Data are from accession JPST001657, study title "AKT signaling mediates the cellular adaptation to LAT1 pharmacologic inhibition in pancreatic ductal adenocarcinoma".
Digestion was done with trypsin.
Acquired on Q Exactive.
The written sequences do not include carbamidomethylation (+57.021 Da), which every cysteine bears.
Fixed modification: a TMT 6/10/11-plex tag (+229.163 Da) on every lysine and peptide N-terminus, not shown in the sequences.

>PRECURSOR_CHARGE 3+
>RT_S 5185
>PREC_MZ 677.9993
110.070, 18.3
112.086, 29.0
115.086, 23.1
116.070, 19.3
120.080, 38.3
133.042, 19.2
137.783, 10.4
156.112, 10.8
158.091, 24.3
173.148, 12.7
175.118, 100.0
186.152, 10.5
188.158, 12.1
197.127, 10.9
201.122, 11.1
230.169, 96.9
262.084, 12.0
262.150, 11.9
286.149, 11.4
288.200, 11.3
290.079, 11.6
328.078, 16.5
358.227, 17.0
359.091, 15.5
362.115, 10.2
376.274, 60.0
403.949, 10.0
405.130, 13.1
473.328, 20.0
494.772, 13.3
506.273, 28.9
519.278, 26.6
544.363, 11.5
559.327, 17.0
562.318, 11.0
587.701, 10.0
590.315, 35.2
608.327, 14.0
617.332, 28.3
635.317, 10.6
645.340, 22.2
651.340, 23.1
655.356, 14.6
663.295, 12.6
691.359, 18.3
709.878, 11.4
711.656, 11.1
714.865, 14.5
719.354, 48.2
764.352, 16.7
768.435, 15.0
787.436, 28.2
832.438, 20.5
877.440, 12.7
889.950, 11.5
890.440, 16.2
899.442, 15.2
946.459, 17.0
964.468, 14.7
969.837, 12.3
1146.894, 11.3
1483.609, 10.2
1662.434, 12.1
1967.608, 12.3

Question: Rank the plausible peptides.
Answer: MSAAELRS(+79.97)LEEMSLR
P(correct): 0.99

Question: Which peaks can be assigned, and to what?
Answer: 112.09 [immonium R-NH3], 158.09 [y1-NH3], 175.12 [y1], 230.17 [whole tag], 288.20 [y2], 494.77 [b7 2+], 506.27 [y4], 519.28 [b3], 562.32 [a4], 590.32 [b4], 608.33 [y10-H3PO4 2+], 635.32 [y5], 645.34 [precursor-H3PO4 3+], 691.36 [a5], 714.87 [b11-H3PO4 2+], 719.35 [b5], 764.35 [y6], 832.44 [b6], 877.44 [y7], 946.46 [y8-H3PO4]